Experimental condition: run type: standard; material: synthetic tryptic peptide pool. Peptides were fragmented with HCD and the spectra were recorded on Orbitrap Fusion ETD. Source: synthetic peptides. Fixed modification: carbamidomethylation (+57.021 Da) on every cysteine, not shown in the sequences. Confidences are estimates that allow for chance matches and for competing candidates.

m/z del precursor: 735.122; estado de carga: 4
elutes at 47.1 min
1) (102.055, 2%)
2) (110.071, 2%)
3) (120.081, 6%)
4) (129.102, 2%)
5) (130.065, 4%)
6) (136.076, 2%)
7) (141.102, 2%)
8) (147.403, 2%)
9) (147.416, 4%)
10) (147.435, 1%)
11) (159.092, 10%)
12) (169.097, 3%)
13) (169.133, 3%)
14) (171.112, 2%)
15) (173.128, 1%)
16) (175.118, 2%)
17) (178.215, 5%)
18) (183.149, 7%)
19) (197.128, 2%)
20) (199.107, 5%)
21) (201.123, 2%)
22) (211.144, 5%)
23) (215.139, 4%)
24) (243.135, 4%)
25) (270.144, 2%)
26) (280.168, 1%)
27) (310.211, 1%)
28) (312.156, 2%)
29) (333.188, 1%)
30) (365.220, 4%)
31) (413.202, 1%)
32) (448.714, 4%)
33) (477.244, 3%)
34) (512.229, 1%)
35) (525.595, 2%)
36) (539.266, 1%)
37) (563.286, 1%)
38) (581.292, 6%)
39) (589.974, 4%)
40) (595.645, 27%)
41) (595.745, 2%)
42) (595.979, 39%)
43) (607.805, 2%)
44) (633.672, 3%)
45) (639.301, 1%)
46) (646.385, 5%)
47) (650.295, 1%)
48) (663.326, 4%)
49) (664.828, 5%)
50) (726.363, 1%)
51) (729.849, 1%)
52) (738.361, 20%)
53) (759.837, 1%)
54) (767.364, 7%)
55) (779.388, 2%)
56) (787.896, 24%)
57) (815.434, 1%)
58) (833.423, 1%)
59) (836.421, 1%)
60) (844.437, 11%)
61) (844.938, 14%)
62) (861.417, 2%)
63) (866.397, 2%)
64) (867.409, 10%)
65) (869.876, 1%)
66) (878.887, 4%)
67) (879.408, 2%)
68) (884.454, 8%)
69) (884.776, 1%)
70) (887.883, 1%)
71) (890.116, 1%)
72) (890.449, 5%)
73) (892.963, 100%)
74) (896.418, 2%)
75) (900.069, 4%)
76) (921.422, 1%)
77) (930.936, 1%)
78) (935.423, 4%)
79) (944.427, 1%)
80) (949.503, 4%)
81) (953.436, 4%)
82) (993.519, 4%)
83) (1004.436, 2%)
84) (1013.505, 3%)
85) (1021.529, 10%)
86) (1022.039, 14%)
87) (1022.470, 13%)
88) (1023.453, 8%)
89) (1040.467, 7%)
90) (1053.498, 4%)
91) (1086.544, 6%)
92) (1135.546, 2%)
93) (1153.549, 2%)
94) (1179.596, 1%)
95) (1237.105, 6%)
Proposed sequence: PAPVTDWEGSLPLVFNHCRDASLISR [0.99]
Chemical formula: C130H201N37O39S
Explained intensity: 71%
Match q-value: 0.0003
Neutral mass: 2936.459 Da
Fragment matches:
y1	175.118
y6	646.385
y10^2+	607.805
y11^2+	664.828
y12^2+	738.361
y13^2+	787.896
y13^3+	525.595
y14^2+	844.437
y14^3+	563.286
y15^2+	892.963
y15^3+	595.645
y16^2+	949.503
y18^2+	1021.529
b2	169.097
b4	365.220
b6	581.292
b7	767.364
b8	896.418
b9	953.436
b10	1040.467
b11	1153.549
b19^3+	726.363
y12-NH3^2+	729.849
y13-NH3^2+	779.388
y15-NH3^2+	884.454
b9-H2O	935.423
b11-H2O	1135.546
a2	141.102
int. PV-CO	169.133
int. VT-CO	173.128
int. LP-CO	183.149
int. PV	197.128
int. VT	201.123
int. LP	211.144
int. PLV	310.211
int. PVTD	413.202
imm(E)	102.055
imm(H)	110.071
imm(F)	120.081
imm(W)	159.092
y15^3+ isotope	595.979
y14^2+ isotope	844.938
y18^2+ isotope	1022.039